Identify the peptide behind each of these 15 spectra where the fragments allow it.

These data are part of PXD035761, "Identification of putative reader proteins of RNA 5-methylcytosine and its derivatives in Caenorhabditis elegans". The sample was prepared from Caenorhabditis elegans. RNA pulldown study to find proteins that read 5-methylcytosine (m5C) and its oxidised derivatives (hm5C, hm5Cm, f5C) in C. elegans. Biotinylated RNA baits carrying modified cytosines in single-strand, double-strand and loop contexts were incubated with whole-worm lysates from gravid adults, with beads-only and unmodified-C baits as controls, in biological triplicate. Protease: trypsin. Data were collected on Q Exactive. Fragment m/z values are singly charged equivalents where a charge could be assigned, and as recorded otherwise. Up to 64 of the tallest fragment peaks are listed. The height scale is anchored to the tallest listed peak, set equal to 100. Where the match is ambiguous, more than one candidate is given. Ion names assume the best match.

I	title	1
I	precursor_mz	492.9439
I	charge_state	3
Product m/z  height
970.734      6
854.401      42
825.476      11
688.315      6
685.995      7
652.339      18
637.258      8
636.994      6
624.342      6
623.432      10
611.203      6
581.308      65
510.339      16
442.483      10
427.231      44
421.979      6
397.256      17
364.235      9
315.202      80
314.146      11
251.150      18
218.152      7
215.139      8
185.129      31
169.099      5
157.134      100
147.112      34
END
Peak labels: 147.11: y1+; 397.26: y3+; 510.34: y4+; 623.43: y5+; 825.48: y7+; 314.15: b2+; 427.23: b3+; 581.31: b5+; 652.34: b6+; 854.40: b8+; 624.34: a6+; 251.15: int IH; 364.24: int IIH
Candidate: (fo)-ERLPGASDIIHIK [fairly high]
PTMs: formylation on the N-terminus; Chemical formula: C65H109N19O20; Bond coverage: 8 of 12; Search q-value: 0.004; Taxon: Caenorhabditis elegans; Order not fixed by the main ion series: E1-R2, P4-G5, S7-D8, H11-I12

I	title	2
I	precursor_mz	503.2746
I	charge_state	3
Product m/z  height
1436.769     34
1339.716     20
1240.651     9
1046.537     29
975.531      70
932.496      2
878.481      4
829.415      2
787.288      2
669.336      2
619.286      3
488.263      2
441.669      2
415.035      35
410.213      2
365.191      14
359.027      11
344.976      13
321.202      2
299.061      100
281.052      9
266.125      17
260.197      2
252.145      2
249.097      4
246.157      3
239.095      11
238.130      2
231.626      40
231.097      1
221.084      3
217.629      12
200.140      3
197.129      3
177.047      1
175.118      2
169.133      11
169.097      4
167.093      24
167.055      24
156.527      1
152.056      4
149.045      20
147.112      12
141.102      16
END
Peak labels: 147.11: y1+; 260.20: y2+; 878.48: y7+; 975.53: y8+; 488.26: y8++; 1240.65: y10+; 1339.72: y11+; 1436.77: y12+; 169.10: b2+; 141.10: a2+; 365.19: int VAH(cam); 619.29: int PYINM
Candidate: APVAH(cam)PPYINMIK [medium]

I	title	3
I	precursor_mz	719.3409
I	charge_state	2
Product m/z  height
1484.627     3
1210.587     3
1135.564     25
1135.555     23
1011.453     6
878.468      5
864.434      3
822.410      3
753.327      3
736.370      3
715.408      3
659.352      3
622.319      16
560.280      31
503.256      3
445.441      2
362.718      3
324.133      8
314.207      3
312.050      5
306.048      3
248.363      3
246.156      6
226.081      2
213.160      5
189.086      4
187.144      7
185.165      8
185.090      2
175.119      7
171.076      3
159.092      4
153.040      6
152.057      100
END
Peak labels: 175.12: y1+; 715.41: y6+; 878.47: y7+; 1135.56: y9+; 189.09: b2+; 171.08: b2-H2O+
Candidate: STNPC(cam)YQ(deam)QLAVR [low]; STNPC(cam)YQQ(deam)LAVR [low]

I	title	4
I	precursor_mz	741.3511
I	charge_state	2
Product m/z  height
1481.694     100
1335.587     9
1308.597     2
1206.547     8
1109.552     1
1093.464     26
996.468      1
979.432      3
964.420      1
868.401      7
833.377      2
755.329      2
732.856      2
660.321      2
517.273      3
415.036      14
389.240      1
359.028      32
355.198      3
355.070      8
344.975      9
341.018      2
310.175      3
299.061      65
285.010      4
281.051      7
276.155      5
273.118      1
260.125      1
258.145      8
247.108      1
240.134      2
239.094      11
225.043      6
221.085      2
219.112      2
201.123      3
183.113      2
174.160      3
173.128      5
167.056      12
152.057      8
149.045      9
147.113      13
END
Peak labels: 147.11: y1+; 276.16: y2+; 389.24: y3+; 517.27: y8++; 247.11: b2+; 833.38: b7+; 964.42: b8+; 1093.46: b9+; 1206.55: b10+; 1335.59: b11+; 258.15: y2-H2O+; 219.11: a2+; 1481.69: p+
Candidate: (+26)-YGSDDRLMELEK [fairly high]
PTMs: an acetaldehyde adduct on the N-terminus; Bond coverage: 7 of 11; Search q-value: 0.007; Taxon: Caenorhabditis elegans; Order not fixed by the main ion series: Y1-G2, S3-D4, D5-L7

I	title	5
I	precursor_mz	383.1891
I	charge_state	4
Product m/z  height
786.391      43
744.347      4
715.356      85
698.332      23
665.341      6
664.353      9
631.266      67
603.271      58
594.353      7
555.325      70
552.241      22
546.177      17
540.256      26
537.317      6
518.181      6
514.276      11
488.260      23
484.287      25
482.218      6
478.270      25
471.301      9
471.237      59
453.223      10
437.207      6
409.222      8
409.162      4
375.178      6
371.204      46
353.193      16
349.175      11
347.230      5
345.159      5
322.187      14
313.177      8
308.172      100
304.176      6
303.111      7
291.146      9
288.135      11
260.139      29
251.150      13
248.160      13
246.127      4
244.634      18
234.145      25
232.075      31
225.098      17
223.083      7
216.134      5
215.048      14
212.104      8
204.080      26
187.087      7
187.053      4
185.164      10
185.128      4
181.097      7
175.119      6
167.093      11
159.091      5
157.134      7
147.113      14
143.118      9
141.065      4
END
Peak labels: 147.11: y1+; 234.15: y2+; 371.20: y3+; 484.29: y4+; 555.33: y5+; 715.36: y6+; 786.39: y7+; 308.17: b2+; 471.24: b3+; 631.27: b4+; 744.35: b5+; 216.13: y2-H2O+; 353.19: y3-H2O+; 537.32: y5-H2O+; 698.33: y6-NH3+; 349.18: y6-H2O++; 603.27: y10-NH3++; 453.22: b3-H2O+; 157.13: int IA-CO; 185.13: int IA; 204.08: int AC(cam)-CO; 225.10: int HS; 232.08: int AC(cam); 251.15: int IH; 303.11: int AC(cam)A; 322.19: int AIH; 345.16: int C(cam)IA; 409.22: int AIHS; 482.22: int C(cam)AIH; 518.18: int H(cam)YC(cam)
Candidate: LH(cam)YC(cam)IAC(cam)AIHSK [medium]; (cam)-LHYC(cam)IAC(cam)AIHSK [very low]

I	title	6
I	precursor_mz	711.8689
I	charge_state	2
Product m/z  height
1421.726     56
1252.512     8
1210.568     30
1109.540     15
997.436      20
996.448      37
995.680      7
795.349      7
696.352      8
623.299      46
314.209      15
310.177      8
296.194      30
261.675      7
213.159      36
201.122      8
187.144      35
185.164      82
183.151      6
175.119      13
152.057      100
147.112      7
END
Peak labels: 147.11: y1+; 310.18: y2+; 623.30: y5+; 996.45: y8+; 1109.54: y9+; 1210.57: y10+; 213.16: b2+; 314.21: b3+; 296.19: b3-H2O+; 185.16: a2+; 201.12: int VT
Candidate: IVTIMQNPSQ(deam)YK [fairly high]
PTMs: deamidation on Q10; Chemical formula: C63H103N15O20S; Bond coverage: 6 of 11; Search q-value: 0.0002; Taxon: Caenorhabditis elegans; Order not fixed by the main ion series: I1-V2, M5-N7, P8-Q10

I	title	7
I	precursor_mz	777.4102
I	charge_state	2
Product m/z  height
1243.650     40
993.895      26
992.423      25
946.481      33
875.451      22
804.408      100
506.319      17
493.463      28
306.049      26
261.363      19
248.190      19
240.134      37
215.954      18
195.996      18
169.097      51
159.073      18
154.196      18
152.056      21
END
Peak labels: 804.41: y8+; 875.45: y9+; 946.48: y10+; 1243.65: y13+; 240.13: b3+; 169.10: int AP
Candidate: AAPAPTVAAPAS(fo)SSVTK [very low]; AAPAPTVAAPASS(fo)SVTK [very low]; AAPAPTVAAPASSS(fo)VTK [very low]; AAPAPTVAAPASSSVT(fo)K [very low]

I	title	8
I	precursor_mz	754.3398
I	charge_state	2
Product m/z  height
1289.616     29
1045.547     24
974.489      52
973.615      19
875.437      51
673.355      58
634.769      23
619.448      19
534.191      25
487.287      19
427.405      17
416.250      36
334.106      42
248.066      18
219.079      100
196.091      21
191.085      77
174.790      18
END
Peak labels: 416.25: y4+; 487.29: y5+; 673.36: y7+; 875.44: y9+; 974.49: y10+; 1045.55: y11+; 1289.62: y13+; 219.08: b2+; 334.11: b3+; 534.19: b5+; 191.09: a2+
Candidate: M(ox)ADEAVCVGEAPTAK [high]
PTMs: oxidation on M1; Chemical formula: C61H102N16O24S2; Bond coverage: 8 of 14; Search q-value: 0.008; Taxon: Caenorhabditis elegans; Order not fixed by the main ion series: M1-A2, C7-V8, G9-E10, P12-K15

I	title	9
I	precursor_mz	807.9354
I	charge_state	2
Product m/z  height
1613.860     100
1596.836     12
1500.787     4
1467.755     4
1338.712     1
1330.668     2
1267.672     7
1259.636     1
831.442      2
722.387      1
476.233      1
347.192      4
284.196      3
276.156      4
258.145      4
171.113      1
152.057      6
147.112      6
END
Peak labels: 147.11: y1+; 276.16: y2+; 347.19: y3+; 476.23: y4+; 831.44: y7+; 1259.64: y11+; 1330.67: y12+; 722.39: y13++; 1500.79: y14+; 171.11: b2+; 284.20: b3+; 1267.67: b12+; 1338.71: b13+; 1467.76: b14+; 258.15: y2-H2O+; 1613.86: p+
Candidate: LGLANNSIRQAEAEK via the M+1 peak [high]
PTMs: none; Chemical formula: C67H116N22O24; Bond coverage: 9 of 14; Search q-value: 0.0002; Taxon: Caenorhabditis elegans; Order not fixed by the main ion series: N5-I8, R9-A11

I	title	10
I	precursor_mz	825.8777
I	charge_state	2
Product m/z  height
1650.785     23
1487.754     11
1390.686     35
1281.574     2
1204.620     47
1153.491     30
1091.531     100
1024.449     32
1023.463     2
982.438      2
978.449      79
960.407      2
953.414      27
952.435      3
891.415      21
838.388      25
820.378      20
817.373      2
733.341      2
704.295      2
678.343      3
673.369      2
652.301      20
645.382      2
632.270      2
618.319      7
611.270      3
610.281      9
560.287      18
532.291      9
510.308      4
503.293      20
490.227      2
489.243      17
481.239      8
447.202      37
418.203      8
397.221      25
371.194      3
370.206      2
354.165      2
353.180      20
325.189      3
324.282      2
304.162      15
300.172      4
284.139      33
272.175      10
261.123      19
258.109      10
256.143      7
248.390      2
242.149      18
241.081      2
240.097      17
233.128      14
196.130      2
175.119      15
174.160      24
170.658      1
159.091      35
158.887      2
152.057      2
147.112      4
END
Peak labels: 175.12: y1+; 304.16: y2+; 418.20: y3+; 489.24: y4+; 652.30: y5+; 838.39: y6+; 952.44: y7+; 1023.46: y8+; 258.11: b2+; 371.19: b3+; 820.38: y6-H2O+; 632.27: y10-NH3++; 240.10: b2-H2O+; 241.08: b2-NH3+; 353.18: b3-H2O+; 354.17: b3-NH3+; 481.24: b4-H2O+; 610.28: b5-H2O+; 611.27: b5-NH3+; 982.44: b8-NH3+; 817.37: p-NH3++; 159.09: imm W
Candidate: QQ(deam)LQEANWYANER [fairly high]; QQLQEAN(deam)WYANER [very low]
PTMs: deamidation on Q2; Chemical formula: C71H103N21O25; Bond coverage: 10 of 12; Taxon: Caenorhabditis elegans; Order not fixed by the main ion series: Q1-Q2, Q4-E5

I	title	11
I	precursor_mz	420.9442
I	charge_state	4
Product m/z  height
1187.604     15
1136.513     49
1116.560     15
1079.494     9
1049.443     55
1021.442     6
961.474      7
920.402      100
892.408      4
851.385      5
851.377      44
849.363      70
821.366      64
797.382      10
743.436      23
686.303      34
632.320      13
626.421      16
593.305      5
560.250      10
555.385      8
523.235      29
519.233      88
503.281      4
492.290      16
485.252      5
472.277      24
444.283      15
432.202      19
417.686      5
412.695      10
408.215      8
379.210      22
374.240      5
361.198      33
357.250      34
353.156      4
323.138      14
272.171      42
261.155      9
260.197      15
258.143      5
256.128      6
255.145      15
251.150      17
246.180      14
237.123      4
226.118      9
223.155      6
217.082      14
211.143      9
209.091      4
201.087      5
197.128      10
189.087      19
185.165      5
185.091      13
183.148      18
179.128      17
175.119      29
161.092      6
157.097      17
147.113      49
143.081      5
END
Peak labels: 175.12: y1+; 272.17: y2+; 432.20: y3+; 519.23: y4+; 632.32: y5+; 408.22: b3+; 523.24: b4+; 686.30: b5+; 849.36: b6+; 920.40: b7+; 1049.44: b8+; 255.15: y2-NH3+; 821.37: a6+; 892.41: a7+; 1021.44: a8+; 201.09: int AE
Candidate: H(cam)RGDYYAEISC(cam)PR [low]; (cam)-HRGDYYAEISC(cam)PR [very low]

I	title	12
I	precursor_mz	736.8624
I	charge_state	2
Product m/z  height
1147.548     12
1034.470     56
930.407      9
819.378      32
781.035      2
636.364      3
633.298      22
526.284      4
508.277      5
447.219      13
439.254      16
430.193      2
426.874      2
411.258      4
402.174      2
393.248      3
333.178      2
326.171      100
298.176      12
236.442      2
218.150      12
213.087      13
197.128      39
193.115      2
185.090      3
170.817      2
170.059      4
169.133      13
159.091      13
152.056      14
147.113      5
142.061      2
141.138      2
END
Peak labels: 147.11: y1+; 218.15: y2+; 333.18: y3+; 447.22: y4+; 633.30: y5+; 819.38: y6+; 1034.47: y8+; 1147.55: y9+; 197.13: b2+; 326.17: b3+; 439.25: b4+; 526.28: b5+; 430.19: y4-NH3+; 930.41: y7-NH3+; 508.28: b5-H2O+; 169.13: a2+; 298.18: a3+; 411.26: a4+; 402.17: int SQW; 159.09: imm W
Candidate: (+26)-LGELSQWWNDAK [fairly high]
PTMs: an acetaldehyde adduct on the N-terminus; Bond coverage: 10 of 11; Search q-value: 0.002; Taxon: Caenorhabditis elegans; Order not fixed by the main ion series: L1-G2

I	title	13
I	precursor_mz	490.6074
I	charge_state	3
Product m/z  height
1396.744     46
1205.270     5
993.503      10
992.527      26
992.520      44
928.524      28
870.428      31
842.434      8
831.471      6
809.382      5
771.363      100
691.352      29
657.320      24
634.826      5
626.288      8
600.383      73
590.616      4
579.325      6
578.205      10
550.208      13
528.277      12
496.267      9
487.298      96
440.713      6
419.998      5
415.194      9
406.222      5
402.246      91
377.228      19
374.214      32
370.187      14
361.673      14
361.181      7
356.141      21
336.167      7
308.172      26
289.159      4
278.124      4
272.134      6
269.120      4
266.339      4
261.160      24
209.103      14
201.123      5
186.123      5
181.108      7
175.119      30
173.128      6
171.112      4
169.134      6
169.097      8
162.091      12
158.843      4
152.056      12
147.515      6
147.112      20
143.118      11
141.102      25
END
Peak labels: 175.12: y1+; 374.21: y3+; 487.30: y4+; 600.38: y5+; 415.19: b3+; 528.28: b4+; 657.32: b5+; 771.36: b6+; 870.43: b7+; 842.43: a7+
Candidate: REELQ(deam)NVIIAQR [fairly high]; REELQN(deam)VIIAQR [very low]
PTMs: deamidation on Q5; Chemical formula: C62H108N20O21; Bond coverage: 8 of 11; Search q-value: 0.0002; Taxon: Caenorhabditis elegans; Order not fixed by the main ion series: R1-E3, A10-Q11

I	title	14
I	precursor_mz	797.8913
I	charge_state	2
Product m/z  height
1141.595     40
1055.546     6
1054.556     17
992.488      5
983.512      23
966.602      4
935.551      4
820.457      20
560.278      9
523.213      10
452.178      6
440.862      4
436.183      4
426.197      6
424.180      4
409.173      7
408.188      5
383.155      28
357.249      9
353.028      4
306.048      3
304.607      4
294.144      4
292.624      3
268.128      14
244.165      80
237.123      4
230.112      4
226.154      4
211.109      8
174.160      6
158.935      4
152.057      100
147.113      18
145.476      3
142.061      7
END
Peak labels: 147.11: y1+; 244.17: y2+; 357.25: y3+; 820.46: y7+; 983.51: y8+; 1054.56: y9+; 1141.60: y10+; 211.11: b2+; 268.13: b3+; 383.16: b4+; 226.15: y2-H2O+; 436.18: b5-H2O+; 523.21: b6-H2O+; 230.11: int TQ
Candidate: D(-h2o)IGDASAYTQYALPK [fairly high]
PTMs: dehydration on D1; Chemical formula: C72H107N17O24; Bond coverage: 10 of 14; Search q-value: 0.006; Taxon: Caenorhabditis elegans; Order not fixed by the main ion series: D1-I2, T9-A12

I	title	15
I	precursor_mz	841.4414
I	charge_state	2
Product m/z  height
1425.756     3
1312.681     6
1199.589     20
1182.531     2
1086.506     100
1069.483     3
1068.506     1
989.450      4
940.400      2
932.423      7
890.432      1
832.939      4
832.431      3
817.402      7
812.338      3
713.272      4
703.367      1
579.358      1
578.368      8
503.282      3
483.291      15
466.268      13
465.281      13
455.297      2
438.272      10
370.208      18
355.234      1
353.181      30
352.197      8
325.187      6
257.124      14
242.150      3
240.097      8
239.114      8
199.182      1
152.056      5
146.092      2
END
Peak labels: 503.28: y4+; 703.37: y6+; 817.40: y7+; 932.42: y8+; 989.45: y9+; 1086.51: y10+; 1199.59: y11+; 1312.68: y12+; 1425.76: y13+; 257.12: b2+; 370.21: b3+; 483.29: b4+; 1068.51: y10-H2O+; 1069.48: y10-NH3+; 239.11: b2-H2O+; 240.10: b2-NH3+; 352.20: b3-H2O+; 353.18: b3-NH3+; 465.28: b4-H2O+; 466.27: b4-NH3+; 578.37: b5-H2O+; 455.30: a4+; 832.43: p-H2O++; 242.15: int QL; 355.23: int QLI; 832.94: p-H2O++ isotope
Candidate: QQLIIPGN(deam)NAEEVQK [fairly high]
PTMs: deamidation on N8; Chemical formula: C72H120N20O26; Bond coverage: 9 of 14; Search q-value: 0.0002; Taxon: Caenorhabditis elegans; Order not fixed by the main ion series: A10-E11, E12-K15